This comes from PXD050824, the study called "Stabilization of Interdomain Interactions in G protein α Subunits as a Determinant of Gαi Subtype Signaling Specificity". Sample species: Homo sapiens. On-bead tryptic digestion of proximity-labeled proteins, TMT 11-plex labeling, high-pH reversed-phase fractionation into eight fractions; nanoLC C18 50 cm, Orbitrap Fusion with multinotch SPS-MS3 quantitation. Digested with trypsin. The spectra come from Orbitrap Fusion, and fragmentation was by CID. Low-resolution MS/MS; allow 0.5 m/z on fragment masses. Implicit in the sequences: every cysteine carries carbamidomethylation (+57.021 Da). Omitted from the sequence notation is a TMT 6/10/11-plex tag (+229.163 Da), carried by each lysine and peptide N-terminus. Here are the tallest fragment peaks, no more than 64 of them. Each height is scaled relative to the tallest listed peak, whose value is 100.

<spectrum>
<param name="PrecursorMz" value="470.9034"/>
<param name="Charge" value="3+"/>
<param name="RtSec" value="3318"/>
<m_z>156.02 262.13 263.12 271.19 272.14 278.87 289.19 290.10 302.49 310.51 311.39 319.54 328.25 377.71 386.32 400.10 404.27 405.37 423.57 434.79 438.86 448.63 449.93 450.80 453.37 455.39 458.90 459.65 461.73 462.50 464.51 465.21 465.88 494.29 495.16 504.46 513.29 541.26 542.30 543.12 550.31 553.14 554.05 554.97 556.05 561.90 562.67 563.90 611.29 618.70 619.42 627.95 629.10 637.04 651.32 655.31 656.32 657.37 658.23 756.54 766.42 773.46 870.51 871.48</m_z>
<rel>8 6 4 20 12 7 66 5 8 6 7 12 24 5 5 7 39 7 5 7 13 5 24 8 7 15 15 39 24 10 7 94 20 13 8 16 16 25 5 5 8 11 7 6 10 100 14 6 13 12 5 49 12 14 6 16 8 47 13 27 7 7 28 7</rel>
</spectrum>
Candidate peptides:
- TYYVNHN[+0.9840]NR [0.99]
Formula: C59[13C]4H92N17[15N]O19
Monoisotopic mass: 1409.6891 Da
Protein match: E3 ubiquitin-protein ligase NEDD4-like (NEDD4L, Q96PU5)
Species: Homo sapiens
Observed mass: 1409.688 Da
Matched peaks: 271.19 -> y4(2+) or y2-H2O | 289.19 -> y2 | 328.25 -> y5(2+) | 377.71 -> y6(2+) | 404.27 -> y3 | 405.37 -> y3 M+1 | 459.65 -> y7(2+) | 465.21 -> parent-H2O(3+) | 494.29 -> b2 | 504.46 -> b6(2+) | 541.26 -> y4 | 542.30 -> y4 M+1 | 561.90 -> b7(2+) | 618.70 -> b8(2+) | 655.31 -> y5 | 656.32 -> y5 M+1 | 657.37 -> b3 | 658.23 -> b3 M+1 | 756.54 -> b4 | 870.51 -> b5 | 871.48 -> b5 M+1